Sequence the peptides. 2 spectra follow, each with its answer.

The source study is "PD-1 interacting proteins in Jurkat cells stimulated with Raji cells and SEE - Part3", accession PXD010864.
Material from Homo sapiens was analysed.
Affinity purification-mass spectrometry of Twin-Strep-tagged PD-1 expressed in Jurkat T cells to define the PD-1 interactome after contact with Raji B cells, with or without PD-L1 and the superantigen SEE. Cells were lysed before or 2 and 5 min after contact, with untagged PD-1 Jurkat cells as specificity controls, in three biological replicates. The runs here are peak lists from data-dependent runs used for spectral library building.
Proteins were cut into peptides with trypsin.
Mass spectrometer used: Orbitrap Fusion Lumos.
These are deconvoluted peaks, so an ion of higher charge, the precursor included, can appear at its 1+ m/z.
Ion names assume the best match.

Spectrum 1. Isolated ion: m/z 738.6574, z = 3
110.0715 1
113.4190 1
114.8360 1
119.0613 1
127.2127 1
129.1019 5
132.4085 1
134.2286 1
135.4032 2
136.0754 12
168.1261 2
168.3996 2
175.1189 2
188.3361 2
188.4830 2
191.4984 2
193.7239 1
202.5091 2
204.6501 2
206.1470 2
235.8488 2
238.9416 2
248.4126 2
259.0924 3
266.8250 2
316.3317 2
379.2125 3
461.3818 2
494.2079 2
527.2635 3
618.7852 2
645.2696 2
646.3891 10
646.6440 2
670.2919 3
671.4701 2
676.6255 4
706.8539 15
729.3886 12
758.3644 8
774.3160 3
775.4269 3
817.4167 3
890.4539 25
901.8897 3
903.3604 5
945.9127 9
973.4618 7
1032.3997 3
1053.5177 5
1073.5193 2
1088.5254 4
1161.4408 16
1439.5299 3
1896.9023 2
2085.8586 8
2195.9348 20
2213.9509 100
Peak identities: 2213.9509 is precursor, 890.4539 is y8, 1161.4408 is b9, 136.0754 is imm(Y), 646.3891 is y6, 2085.8586 is y17, 903.3604 is b7, 129.1019 is y1-H2O, 1053.5177 is y9, 527.2635 is y9++, 379.2125 is y7-H2O++, 775.4269 is y7, 774.3160 is b6, 1439.5299 is b11, 1032.3997 is b8, 645.2696 is b5
First choice: KEEEEEEEEYDEGSNLKK [99%]

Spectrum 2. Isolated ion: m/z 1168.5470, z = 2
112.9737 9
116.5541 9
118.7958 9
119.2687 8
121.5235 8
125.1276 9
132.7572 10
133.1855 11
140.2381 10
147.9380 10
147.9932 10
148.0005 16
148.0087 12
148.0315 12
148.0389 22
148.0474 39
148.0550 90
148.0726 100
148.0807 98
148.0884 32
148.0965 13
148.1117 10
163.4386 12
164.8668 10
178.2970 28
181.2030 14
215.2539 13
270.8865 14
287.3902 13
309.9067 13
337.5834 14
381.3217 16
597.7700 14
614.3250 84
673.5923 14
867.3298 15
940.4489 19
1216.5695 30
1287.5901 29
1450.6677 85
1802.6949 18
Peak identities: 1450.6677 is y12, 614.3250 is y6, 1216.5695 is y10, 1287.5901 is y11, 940.4489 is y8
First choice: [-17.0265]-QKDFLDGVYAFEYYPSTPGR [90%]